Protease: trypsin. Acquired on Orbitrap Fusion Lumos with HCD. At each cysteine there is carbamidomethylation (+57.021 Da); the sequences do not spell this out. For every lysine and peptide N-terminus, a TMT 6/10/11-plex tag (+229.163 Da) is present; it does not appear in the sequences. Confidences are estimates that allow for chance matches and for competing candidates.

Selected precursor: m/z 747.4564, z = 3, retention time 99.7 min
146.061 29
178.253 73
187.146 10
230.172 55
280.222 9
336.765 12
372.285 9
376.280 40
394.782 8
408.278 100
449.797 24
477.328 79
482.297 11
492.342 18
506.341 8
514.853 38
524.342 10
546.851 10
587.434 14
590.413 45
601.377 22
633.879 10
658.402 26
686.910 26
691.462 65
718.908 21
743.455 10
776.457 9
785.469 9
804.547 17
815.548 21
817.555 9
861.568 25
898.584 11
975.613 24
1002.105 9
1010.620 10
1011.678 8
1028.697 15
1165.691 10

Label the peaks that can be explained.
230.172 (tag ion), 376.280 (y1), 408.278 (b3(2+)), 477.328 (y2), 587.434 (b1), 590.413 (y3), 691.462 (y4), 718.908 (b8(2+)), 804.547 (y5), 815.548 (b3), 861.568 (y6), 898.584 (b4-CH4SO), 975.613 (y7), 1165.691 (y8)

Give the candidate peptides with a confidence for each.
- KIDM[Oxidation]IW[Trp->Kynurenin]NGLTITK (good)

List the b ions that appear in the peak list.
b1, b3 and b8.

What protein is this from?
Extracellular solute-binding protein family 3 (Dhaf_4550, B8FWQ3), residues 106 to 118.

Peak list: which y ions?
y1, y2, y3, y4, y5, y6, y7 and y8.